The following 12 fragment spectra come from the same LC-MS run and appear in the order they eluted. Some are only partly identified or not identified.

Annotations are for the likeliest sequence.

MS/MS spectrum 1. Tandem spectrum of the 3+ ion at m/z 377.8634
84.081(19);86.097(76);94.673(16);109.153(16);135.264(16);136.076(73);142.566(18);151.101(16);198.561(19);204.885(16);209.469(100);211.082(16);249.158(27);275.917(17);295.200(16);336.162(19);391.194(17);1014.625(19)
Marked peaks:
86.097,immonium L/I
Top candidate: AAQELQEGQR isolated at M+2 40%
Measured neutral mass: 1130.568 Da (M+2 peak)

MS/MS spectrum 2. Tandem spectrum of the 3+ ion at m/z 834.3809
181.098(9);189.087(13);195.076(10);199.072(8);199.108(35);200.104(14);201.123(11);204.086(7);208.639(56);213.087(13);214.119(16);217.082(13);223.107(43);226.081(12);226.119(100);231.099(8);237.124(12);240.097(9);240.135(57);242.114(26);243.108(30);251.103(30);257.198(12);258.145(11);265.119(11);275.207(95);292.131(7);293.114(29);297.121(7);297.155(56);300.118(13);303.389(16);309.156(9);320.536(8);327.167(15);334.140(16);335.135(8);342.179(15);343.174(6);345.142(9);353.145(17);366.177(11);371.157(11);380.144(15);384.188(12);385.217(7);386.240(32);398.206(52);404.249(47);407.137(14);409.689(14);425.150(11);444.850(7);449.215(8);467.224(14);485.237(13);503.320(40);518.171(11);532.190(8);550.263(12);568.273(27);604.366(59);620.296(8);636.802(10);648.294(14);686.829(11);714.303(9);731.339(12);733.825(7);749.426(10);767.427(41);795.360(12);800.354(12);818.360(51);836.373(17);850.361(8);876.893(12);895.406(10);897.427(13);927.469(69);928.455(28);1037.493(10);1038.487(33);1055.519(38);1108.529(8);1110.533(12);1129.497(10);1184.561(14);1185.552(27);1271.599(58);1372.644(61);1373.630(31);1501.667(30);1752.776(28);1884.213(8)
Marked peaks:
275.207,y2
404.249,y3
503.320,y4
604.366,y5
767.427,y6
927.469,y7
1055.519,y8
1184.561,y9
1271.599,y10
1372.644,y11
686.829,y11^2
1501.667,y12
199.108,b2
327.167,b3
398.206,b4
485.237,b5
836.373,b8
257.198,y2-H2O
386.240,y3-H2O
749.426,y6-H2O
1037.493,y8-H2O
1038.487,y8-NH3
181.098,b2-H2O
309.156,b3-H2O
467.224,b5-H2O
568.273,b6-H2O
731.339,b7-H2O
818.360,b8-H2O
189.087,ST internal
199.072,SE-H2O internal
200.104,QA internal
201.123,TV internal
213.087,ET-H2O internal
217.082,SE internal
223.107,YS-CO internal
226.119,PQ internal
231.099,ET internal
237.124,TY-CO internal
240.135,EK-H2O internal
251.103,YS internal
258.145,EK internal
265.119,TY internal
293.114,YE internal
297.155,PQA internal
345.142,SEQ internal
380.144,SYE internal
384.188,PQAS internal
407.137,C[Carbamidomethyl]YT-H2O internal
425.150,C[Carbamidomethyl]YT internal
648.294,PQASTY internal
Top candidate: TPQASTYSYETSEQC[Carbamidomethyl]YTVEKK isolated at M+1 95%
PTMs: carbamidomethylation on C15
Formula: C107H162N26O41S
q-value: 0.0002
Measured neutral mass: 2500.121 Da (M+1 peak)
Residues the ladder does not order: T1-P2, T6-S8

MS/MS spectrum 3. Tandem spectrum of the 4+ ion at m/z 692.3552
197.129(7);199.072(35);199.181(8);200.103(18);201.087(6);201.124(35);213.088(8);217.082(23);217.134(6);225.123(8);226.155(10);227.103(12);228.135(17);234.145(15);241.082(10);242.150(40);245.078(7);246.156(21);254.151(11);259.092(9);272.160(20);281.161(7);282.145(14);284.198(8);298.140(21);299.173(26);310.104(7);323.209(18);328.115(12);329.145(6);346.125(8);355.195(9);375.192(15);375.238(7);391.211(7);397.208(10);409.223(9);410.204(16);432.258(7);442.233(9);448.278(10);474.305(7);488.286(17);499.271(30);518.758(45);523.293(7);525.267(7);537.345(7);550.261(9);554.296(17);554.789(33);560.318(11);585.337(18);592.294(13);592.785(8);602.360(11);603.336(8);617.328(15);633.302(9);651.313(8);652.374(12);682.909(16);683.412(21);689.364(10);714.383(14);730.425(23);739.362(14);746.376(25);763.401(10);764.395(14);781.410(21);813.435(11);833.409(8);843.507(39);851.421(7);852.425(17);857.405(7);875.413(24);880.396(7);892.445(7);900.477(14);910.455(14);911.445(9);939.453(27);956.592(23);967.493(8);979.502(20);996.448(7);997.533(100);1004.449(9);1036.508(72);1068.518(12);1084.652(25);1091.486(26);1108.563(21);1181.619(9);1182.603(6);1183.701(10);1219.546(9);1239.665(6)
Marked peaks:
234.145,y2
448.278,y4
585.337,y5
714.383,y6
900.477,y8
997.533,y9
499.271,y9^2
217.082,b2
346.125,b3
781.410,b7
391.211,b7^2
442.233,y8-NH3^2
1108.563,y10-NH3
554.296,y10-H2O^2
554.789,y10-NH3^2
199.072,b2-H2O
328.115,b3-H2O
763.401,b7-H2O
254.151,TGI-H2O internal
272.160,TGI internal
284.198,GII internal
323.209,PPK internal
550.261,PSVEH internal
651.313,PSVEHT internal
Top candidate: ESEPPKLTDEETGIIQPSVEHTLSK isolated at M+2 70% / ESEPPKLTDEETGIIQ[Deamidated]PSVEHTLSK isolated at M+1 20%
The 1 Da shift has two readings: isotope or deamidation.
Measured neutral mass: 2765.392 Da (M+2 peak)

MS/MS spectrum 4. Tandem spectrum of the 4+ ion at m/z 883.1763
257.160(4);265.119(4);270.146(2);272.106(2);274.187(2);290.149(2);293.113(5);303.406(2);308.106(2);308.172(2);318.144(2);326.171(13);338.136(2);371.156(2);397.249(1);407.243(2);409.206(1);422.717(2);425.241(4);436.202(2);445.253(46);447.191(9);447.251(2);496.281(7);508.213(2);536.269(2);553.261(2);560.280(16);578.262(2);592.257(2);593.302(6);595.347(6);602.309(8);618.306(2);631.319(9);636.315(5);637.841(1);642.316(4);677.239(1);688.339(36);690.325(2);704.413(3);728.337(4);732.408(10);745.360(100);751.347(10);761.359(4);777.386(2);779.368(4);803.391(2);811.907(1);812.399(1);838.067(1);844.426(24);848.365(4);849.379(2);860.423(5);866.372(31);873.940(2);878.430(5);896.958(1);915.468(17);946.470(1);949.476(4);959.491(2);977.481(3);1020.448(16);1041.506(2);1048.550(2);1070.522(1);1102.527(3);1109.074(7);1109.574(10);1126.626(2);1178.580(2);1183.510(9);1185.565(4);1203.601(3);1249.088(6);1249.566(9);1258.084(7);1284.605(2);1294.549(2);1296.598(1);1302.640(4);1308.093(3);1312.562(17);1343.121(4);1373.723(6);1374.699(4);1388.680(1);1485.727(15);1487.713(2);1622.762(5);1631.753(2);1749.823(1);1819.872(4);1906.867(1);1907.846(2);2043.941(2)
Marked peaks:
274.187,y2
445.253,y4
560.280,y5
631.319,y6
688.339,y7
745.360,y8
844.426,y9
422.717,y9^2
915.468,y10
1388.680,y15
1485.727,y16
1622.762,y17
811.907,y17^2
896.958,y19^2
946.470,y20^2
1109.074,y23^2
436.202,b3
636.315,b5
751.347,b6
866.372,b7
1020.448,b9
1183.510,b10
592.257,b10^2
1312.562,b11
1906.867,b17
2043.941,b18
1258.084,b23^2
1343.121,b25^2
257.160,y2-NH3
728.337,y8-NH3
1284.605,y14-NH3
642.316,y14-H2O^2
803.391,y17-NH3^2
272.106,b2-NH3
618.306,b5-H2O
848.365,b7-H2O
1294.549,b11-H2O
1249.088,b23-H2O^2
1249.566,b23-NH3^2
878.430,precursor-H2O^4
265.119,YE-CO internal
293.113,YE internal
308.106,C[Carbamidomethyl]F internal
308.172,AVH internal
318.144,PGY internal
326.171,PEV internal
371.156,PSGE internal
407.243,VAVH internal
425.241,PEVV internal
447.191,PGYE internal
595.347,PEVVAV internal
1109.574,y23^2 M+1
Top candidate: KC[Carbamidomethyl]FSIDDPGYEPEVVAVHPSGETVAVGGADGNVR isolated at M+1 99%
PTMs: carbamidomethylation on C2
Formula: C152H234N42O53S
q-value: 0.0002
Measured neutral mass: 3528.676 Da (M+1 peak)
Residues the ladder does not order: K1-F3, S4-I5, P8-G9, P12-V14, A16-V17, S20-T23, G31-N32, V33-R34

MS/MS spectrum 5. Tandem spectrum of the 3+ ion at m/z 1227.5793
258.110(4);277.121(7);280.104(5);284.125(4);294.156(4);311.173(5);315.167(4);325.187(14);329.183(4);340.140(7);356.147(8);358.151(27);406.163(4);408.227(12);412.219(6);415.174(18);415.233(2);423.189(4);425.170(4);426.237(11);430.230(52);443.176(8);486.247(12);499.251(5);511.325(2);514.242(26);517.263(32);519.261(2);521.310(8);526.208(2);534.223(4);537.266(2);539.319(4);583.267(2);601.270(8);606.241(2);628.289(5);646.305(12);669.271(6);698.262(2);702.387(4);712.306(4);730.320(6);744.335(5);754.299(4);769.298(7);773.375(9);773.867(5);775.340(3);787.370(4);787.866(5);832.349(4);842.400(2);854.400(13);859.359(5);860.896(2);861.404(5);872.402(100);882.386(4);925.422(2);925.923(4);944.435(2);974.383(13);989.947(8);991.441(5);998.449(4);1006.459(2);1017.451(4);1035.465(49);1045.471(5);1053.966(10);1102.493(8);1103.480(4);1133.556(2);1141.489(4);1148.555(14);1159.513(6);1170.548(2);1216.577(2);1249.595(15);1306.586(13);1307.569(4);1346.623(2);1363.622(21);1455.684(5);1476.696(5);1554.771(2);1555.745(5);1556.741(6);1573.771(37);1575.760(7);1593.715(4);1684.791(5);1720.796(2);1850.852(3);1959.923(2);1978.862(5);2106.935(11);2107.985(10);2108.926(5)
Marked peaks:
430.230,y4
517.263,y5
646.305,y6
775.340,y7
872.402,y8
1035.465,y9
1148.555,y10
1249.595,y11
1363.622,y12
1476.696,y13
1573.771,y14
1959.923,y17
358.151,b3
415.174,b4
514.242,b5
601.270,b6
730.320,b7
859.359,b8
974.383,b9
1102.493,b10
1159.513,b11
1306.586,b12
787.370,b15^2
1720.796,b16
860.896,b16^2
925.422,b17^2
1978.862,b18
989.947,b18^2
2106.935,b19
1053.966,b19^2
315.167,y3-H2O
412.219,y4-H2O
499.251,y5-H2O
628.289,y6-H2O
854.400,y8-H2O
1017.451,y9-H2O
1346.623,y12-NH3
1556.741,y14-NH3
1684.791,y15-NH3
842.400,y15-H2O^2
340.140,b3-H2O
583.267,b6-H2O
712.306,b7-H2O
1141.489,b11-H2O
1555.745,b15-H2O
1045.471,b19-NH3^2
486.247,a5
258.110,EQ internal
277.121,FE internal
284.125,PEG internal
294.156,HGV internal
311.173,INT-H2O internal
325.187,PIN internal
329.183,INT internal
356.147,PEE internal
406.163,FEE internal
415.233,FGPI internal
426.237,PINT internal
443.176,PEES internal
534.223,FEEQ internal
539.319,PINTI internal
669.271,PEESPE internal
702.387,PINTIY internal
787.866,b15^2 M+1
861.404,b16^2 M+1
925.923,b17^2 M+1
Top candidate: YGHGVSEEDKGFGPIFEEQPINTIYPEESPEGK isolated at M+1 99%
PTMs: none
Formula: C165H239N39O57
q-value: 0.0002
Measured neutral mass: 3679.716 Da (M+1 peak)
Residues the ladder does not order: Y1-H3, G13-I15, P30-K33

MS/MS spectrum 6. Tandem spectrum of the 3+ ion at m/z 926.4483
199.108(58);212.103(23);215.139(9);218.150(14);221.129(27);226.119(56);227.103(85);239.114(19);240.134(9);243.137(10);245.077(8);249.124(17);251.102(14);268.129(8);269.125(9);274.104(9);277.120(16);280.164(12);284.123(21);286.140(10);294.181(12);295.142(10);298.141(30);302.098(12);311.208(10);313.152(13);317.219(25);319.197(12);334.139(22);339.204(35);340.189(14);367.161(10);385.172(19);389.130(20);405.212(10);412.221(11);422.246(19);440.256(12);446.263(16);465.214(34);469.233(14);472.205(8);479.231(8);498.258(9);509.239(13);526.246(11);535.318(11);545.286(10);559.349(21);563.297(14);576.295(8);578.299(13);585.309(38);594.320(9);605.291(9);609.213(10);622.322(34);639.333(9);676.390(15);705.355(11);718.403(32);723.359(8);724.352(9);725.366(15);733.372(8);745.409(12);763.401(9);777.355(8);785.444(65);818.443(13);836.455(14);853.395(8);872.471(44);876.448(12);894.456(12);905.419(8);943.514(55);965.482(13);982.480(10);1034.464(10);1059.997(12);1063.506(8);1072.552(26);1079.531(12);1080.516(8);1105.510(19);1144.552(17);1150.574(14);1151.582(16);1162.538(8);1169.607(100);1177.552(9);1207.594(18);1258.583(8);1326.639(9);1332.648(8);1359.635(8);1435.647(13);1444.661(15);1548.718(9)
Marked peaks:
317.219,y3
446.263,y4
559.349,y5
785.444,y7
872.471,y8
943.514,y9
1072.552,y10
1169.607,y11
585.309,y11^2
724.352,y13^2
284.123,b3
509.239,b5
622.322,b6
723.359,b7
836.455,b8
1444.661,b14
1151.582,y11-H2O
576.295,y11-H2O^2
605.291,b6-NH3
705.355,b7-H2O
818.443,b8-H2O
876.448,b9-NH3
274.104,SGE internal
298.141,PEA internal
302.098,GED internal
339.204,PQI internal
340.189,PEL internal
385.172,PEAS internal
389.130,SGED internal
469.233,PELE internal
639.333,PELEGI internal
Top candidate: GPEPQITIGYSGEDYPEASPELEGIK isolated at M+1 99%
PTMs: none
Formula: C123H186N28O45
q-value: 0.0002
Measured neutral mass: 2776.323 Da (M+1 peak)
Residues the ladder does not order: G1-E3, P4-Q5, G9-E13, P20-E21, G24-K26

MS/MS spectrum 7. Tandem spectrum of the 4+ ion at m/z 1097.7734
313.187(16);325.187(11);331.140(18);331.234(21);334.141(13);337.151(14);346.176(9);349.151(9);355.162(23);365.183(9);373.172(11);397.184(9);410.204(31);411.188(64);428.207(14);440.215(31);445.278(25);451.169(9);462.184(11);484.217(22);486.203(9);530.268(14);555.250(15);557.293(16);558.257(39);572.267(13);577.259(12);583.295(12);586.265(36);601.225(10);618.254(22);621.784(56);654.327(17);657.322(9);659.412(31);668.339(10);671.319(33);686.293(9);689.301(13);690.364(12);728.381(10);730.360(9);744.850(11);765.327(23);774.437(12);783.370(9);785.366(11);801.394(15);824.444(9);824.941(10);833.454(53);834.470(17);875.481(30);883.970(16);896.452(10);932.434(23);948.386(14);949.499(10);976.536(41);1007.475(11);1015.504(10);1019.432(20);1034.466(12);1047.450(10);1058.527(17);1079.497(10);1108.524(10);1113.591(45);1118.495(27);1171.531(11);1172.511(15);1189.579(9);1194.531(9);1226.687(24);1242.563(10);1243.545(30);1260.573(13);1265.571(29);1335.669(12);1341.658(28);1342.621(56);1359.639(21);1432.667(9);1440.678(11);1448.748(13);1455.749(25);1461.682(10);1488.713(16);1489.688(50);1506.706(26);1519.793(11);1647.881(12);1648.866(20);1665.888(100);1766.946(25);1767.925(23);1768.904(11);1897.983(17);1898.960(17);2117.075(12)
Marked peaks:
331.234,y3
445.278,y4
659.412,y6
774.437,y7
875.481,y8
976.536,y9
1113.591,y10
557.293,y10^2
1226.687,y11
1455.749,y13
728.381,y13^2
1665.888,y15
833.454,y15^2
1766.946,y16
883.970,y16^2
1897.983,y17
949.499,y17^2
1058.527,y19^2
1440.678,y26^2
313.187,b3
1260.573,b12
1359.639,b13
1506.706,b14
1647.881,y15-H2O
1648.866,y15-NH3
824.444,y15-H2O^2
824.941,y15-NH3^2
410.204,b4-H2O
411.188,b4-NH3
558.257,b5-NH3
689.301,b6-NH3
1034.466,b10-H2O
1171.531,b11-H2O
1172.511,b11-NH3
586.265,b11-H2O^2
1242.563,b12-H2O
1243.545,b12-NH3
621.784,b12-H2O^2
1342.621,b13-NH3
671.319,b13-H2O^2
1488.713,b14-H2O
1489.688,b14-NH3
744.850,b14-H2O^2
325.187,PIN internal
331.140,NFS-H2O internal
334.141,ADF internal
346.176,FPT internal
349.151,NFS internal
373.172,PTSS internal
397.184,TSHA internal
440.215,PIND internal
451.169,SMMT internal
618.254,PTSSMN internal
690.364,PINDLH internal
Top candidate: QIADFMASTSHAVFPTSSMNFSMMTPINDLHTTDTLNLAK isolated at M+2 65% / QIADFMASTSHAVFPTSSMN[Deamidated]FSMMTPINDLHTTDTLNLAK isolated at M+1 25%
The 1 Da shift has two readings: isotope or deamidation.
Measured neutral mass: 4387.064 Da (M+2 peak)

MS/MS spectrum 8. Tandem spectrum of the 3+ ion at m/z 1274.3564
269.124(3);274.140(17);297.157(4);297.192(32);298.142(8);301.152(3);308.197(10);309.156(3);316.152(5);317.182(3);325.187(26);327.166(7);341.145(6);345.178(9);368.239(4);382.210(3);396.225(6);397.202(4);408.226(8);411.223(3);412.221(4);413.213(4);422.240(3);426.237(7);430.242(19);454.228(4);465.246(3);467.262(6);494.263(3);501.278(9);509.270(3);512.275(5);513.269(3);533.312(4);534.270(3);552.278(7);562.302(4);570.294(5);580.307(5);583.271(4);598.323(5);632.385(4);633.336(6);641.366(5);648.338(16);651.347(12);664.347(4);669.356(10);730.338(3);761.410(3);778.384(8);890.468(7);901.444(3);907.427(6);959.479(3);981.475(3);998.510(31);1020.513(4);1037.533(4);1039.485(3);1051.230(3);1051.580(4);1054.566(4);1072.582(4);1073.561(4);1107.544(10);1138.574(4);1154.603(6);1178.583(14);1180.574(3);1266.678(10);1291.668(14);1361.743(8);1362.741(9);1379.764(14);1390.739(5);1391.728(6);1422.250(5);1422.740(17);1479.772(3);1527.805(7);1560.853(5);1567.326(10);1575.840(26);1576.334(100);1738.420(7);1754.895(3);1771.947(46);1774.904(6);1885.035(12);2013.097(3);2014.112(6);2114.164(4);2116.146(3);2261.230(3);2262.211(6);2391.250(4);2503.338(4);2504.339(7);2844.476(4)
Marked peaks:
430.242,y4
501.278,y5
664.347,y6
778.384,y7
907.427,y8
1020.513,y9
1107.544,y10
1178.583,y11
1291.668,y12
1390.739,y13
1560.853,y15
1771.947,y17
1885.035,y18
2013.097,y19
2114.164,y20
2261.230,y21
2503.338,y23
2844.476,y26
1422.740,y26^2
1527.805,y28^2
1576.334,y29^2
1738.420,y33^2
274.140,b3
345.178,b4
513.269,b6
570.294,b7
669.356,b8
1073.561,b21^2
413.213,y4-NH3
1754.895,y17-NH3
1567.326,y29-H2O^2
327.166,b4-H2O
552.278,b7-H2O
651.347,b8-H2O
317.182,a4
641.366,a8
269.124,PNG internal
297.157,APAG internal
308.197,PPL internal
325.187,LPN internal
382.210,LPNG internal
422.240,PAGVP internal
2014.112,y19 M+1
2504.339,y23 M+1
Top candidate: TTAAPAGVPPLPQ[Deamidated]DLEFTKLPNGLVIASLENYAPASR isolated at M+1 85%
PTMs: deamidation on Q13
Formula: C173H275N43O54
Measured neutral mass: 3820.047 Da (M+1 peak)
Residues the ladder does not order: T1-A3, P5-A6, P10-L11, P12-D14, L15-E16, G23-L24, P34-R37

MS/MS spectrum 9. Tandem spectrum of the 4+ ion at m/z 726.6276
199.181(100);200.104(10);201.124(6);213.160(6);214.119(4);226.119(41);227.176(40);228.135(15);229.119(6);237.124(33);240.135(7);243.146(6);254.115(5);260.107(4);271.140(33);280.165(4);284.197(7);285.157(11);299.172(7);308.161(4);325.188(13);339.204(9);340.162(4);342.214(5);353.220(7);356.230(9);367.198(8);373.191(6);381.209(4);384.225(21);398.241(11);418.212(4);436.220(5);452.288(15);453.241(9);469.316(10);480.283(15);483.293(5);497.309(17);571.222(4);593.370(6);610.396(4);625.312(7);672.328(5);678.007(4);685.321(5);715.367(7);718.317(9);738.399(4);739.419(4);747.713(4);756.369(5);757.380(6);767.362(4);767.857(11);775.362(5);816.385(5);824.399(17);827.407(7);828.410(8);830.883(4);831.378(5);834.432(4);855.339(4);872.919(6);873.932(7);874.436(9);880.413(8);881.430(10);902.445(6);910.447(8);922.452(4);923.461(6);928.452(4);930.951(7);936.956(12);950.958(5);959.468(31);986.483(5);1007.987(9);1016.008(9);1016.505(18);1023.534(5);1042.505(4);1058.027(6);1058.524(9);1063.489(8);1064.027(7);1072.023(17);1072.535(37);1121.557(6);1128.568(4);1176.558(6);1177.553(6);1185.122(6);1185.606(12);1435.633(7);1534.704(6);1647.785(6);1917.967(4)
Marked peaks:
237.124,y2
308.161,y3
436.220,y4
874.436,y8
227.176,b2
284.197,b3
398.241,b4
497.309,b5
610.396,b6
715.367,b19^3
747.713,b20^3
418.212,y4-H2O
959.468,y17-H2O^2
480.283,b5-NH3
593.370,b6-NH3
1064.027,b19-NH3^2
199.181,a2
469.316,a5
271.140,GNV internal
285.157,LGN internal
299.172,VQA internal
325.188,PQV internal
340.162,NPQ internal
373.191,LVC[Carbamidomethyl] internal
384.225,LGNV internal
Top candidate: LLGNVLVC[Carbamidomethyl]VLAHHFGHDFNPQVQAAF 90%
PTMs: carbamidomethylation on C8
Formula: C134H199N37O34S
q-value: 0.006
Measured neutral mass: 2902.481 Da
Cleavage: one end was not made by the enzyme
Residues the ladder does not order: V7-F18, Q21-V22, A25-F26

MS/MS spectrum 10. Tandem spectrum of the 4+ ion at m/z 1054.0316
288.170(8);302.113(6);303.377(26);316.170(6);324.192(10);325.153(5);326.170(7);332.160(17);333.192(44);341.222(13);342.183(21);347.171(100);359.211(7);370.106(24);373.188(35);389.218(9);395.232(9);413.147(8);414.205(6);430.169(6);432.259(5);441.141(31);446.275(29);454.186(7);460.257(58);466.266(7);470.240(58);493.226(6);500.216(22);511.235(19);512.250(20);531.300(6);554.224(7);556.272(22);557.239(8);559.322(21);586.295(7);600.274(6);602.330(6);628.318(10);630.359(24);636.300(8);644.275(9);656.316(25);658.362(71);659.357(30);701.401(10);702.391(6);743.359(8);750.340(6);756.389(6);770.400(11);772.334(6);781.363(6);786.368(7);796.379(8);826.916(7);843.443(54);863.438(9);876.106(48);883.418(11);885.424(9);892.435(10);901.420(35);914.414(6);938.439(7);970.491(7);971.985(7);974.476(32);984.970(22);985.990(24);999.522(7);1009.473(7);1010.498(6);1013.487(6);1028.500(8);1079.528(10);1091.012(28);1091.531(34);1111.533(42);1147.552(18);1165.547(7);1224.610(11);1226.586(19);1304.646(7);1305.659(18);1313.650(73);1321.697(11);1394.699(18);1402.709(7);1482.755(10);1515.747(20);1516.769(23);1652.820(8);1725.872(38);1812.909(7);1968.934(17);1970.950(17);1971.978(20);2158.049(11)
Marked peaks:
333.192,y2
446.275,y3
658.362,y5
843.443,y7
974.476,y8
1111.533,y9
556.272,y9^2
1224.610,y10
1725.872,y15
863.438,y15^2
1812.909,y16
1970.950,y18
985.990,y18^2
1313.650,y23^2
876.106,y23^3
347.171,b3
460.257,b4
559.322,b5
630.359,b6
701.401,b7
316.170,y2-NH3
1304.646,y23-H2O^2
432.259,a4
302.113,WD internal
326.170,PDL internal
332.160,SPF internal
342.183,PPF internal
373.188,PFQ internal
389.218,FQL internal
430.169,WDQ internal
454.186,HMGQ internal
470.240,PPFQ internal
500.216,PTWD internal
512.250,PDLW internal
656.316,PPFQW internal
Top candidate: AFQLVAASGPTWDQLPPFQWSASPFSGLLHMGQPDLWK isolated at M+2 85% / AFQLVAASGPTWDQ[Deamidated]LPPFQWSASPFSGLLHMGQPDLWK isolated at M+1 5%
The 1 Da shift has two readings: isotope or deamidation.
PTMs: none
Formula: C199H284N48O52S
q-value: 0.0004
Measured neutral mass: 4212.097 Da (M+2 peak)
Residues the ladder does not order: A1-Q3, S8-L15, P16-W20, S21-A22, P24-L28, G32-Q33, P34-D35, W37-K38

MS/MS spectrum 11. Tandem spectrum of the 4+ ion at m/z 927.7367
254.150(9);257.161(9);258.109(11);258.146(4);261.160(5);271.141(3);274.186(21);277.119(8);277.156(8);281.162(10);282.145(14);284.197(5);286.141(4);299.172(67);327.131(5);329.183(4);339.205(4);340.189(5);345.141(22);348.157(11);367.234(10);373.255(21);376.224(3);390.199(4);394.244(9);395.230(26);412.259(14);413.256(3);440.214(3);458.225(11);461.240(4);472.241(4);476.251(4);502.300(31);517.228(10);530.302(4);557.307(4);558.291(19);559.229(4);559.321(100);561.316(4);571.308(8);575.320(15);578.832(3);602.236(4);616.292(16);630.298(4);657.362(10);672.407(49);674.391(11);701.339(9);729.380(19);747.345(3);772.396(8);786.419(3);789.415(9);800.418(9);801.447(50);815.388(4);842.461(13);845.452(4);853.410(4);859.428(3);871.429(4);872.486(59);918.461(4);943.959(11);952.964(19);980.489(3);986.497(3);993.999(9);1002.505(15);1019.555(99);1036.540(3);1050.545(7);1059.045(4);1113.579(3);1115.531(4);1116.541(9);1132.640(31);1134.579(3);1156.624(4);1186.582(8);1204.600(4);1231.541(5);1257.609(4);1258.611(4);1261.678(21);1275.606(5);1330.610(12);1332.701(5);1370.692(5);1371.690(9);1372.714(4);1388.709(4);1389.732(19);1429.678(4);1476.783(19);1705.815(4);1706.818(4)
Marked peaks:
274.186,y2
373.255,y3
502.300,y4
559.321,y5
672.407,y6
801.447,y7
872.486,y8
1019.555,y9
1132.640,y10
1261.678,y11
1332.701,y12
1389.732,y13
1476.783,y14
299.172,b3
412.259,b4
575.320,b5
674.391,b6
789.415,b7
1204.600,b11
1388.709,b13
952.964,b18^2
1002.505,b19^2
1059.045,b20^2
257.161,y2-NH3
1372.714,y13-NH3
786.419,y15-H2O^2
281.162,b3-H2O
282.145,b3-NH3
394.244,b4-H2O
395.230,b4-NH3
557.307,b5-H2O
558.291,b5-NH3
657.362,b6-NH3
772.396,b7-NH3
859.428,b8-NH3
986.497,b9-H2O
1115.531,b10-H2O
1186.582,b11-H2O
1257.609,b12-H2O
1258.611,b12-NH3
1370.692,b13-H2O
1371.690,b13-NH3
943.959,b18-H2O^2
993.999,b19-NH3^2
1050.545,b20-NH3^2
258.109,QE internal
258.146,KE internal
261.160,IF internal
277.156,LY internal
284.197,AVL internal
286.141,GEV internal
327.131,SQE-H2O internal
329.183,LSGA internal
345.141,SQE internal
348.157,FAE internal
376.224,VLY internal
461.240,AEIF internal
1116.541,b10-H2O M+1
Top candidate: QAVLYVDSQEAALKESGDVLLSGAEIFAELGEVVR isolated at M+2 99%
PTMs: none
Formula: C164H265N41O56
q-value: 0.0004
Measured neutral mass: 3706.918 Da (M+2 peak)
Residues the ladder does not order: Q1-V3, S8-A11, A12-L13, K14-D18, V34-R35

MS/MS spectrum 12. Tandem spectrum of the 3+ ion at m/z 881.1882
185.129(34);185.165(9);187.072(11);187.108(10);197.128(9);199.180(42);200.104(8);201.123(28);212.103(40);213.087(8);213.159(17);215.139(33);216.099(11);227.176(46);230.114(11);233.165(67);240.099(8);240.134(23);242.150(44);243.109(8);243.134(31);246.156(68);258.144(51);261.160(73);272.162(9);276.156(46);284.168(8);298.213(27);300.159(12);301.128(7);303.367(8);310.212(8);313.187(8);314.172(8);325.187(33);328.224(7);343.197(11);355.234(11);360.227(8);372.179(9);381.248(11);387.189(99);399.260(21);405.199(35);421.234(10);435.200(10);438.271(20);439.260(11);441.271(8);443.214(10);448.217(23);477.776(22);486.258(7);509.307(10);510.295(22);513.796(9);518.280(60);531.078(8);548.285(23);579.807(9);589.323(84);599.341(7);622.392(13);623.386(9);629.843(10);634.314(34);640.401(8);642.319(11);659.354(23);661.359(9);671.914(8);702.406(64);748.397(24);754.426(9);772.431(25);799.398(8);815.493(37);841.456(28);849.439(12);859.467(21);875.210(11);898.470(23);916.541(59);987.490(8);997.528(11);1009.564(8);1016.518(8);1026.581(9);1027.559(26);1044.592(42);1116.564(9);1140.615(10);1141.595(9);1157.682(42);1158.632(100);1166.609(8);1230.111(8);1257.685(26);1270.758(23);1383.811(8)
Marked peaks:
276.156,y2
405.199,y3
518.280,y4
589.323,y5
702.406,y6
815.493,y7
916.541,y8
1044.592,y9
1157.682,y10
1270.758,y11
261.160,b2
360.227,b3
659.354,b6
772.431,b7
859.467,b8
1158.632,b11
1257.685,b12
258.144,y2-H2O
387.189,y3-H2O
343.197,y6-NH3^2
1027.559,y9-NH3
513.796,y9-H2O^2
642.319,b6-NH3
754.426,b7-H2O
841.456,b8-H2O
1026.581,b10-NH3
1140.615,b11-H2O
1141.595,b11-NH3
233.165,a2
185.129,LA internal
185.165,LV-CO internal
187.072,AD internal
197.128,TI-H2O internal
199.180,IL-CO internal
201.123,LS internal
212.103,QT-H2O internal
213.159,LV internal
215.139,TI internal
227.176,IL internal
230.114,QT internal
242.150,QL internal
243.109,NQ internal
243.134,LE internal
272.162,SLA internal
298.213,ILA internal
300.159,LAD internal
310.212,TIL-H2O internal
314.172,ALE internal
328.224,TIL internal
355.234,LLQ internal
372.179,LEE internal
399.260,TILA internal
441.271,DVIL internal
443.214,ALEE internal
Top candidate: FLVGNQLSLADVILLQTILALEEK isolated at M+1 99%
PTMs: none
Formula: C122H206N28O36
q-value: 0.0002
Measured neutral mass: 2640.543 Da (M+1 peak)
Residues the ladder does not order: F1-L2, G4-Q6, L9-D11, E23-K24

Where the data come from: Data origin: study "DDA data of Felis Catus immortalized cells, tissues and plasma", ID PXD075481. Sample origin: Felis catus. Resource study building a PeptideAtlas of the domestic cat proteome from immortalized feline cell lines, several tissues and serum using DDA proteomics. Tissues come from a single healthy cat, acquired as technical replicate runs; the aim is identification coverage, not comparison between groups. The sample: material: brain tissue; health: healthy. Enzyme used for proteolysis: trypsin. Instrument = Q Exactive HF; fragmentation = HCD.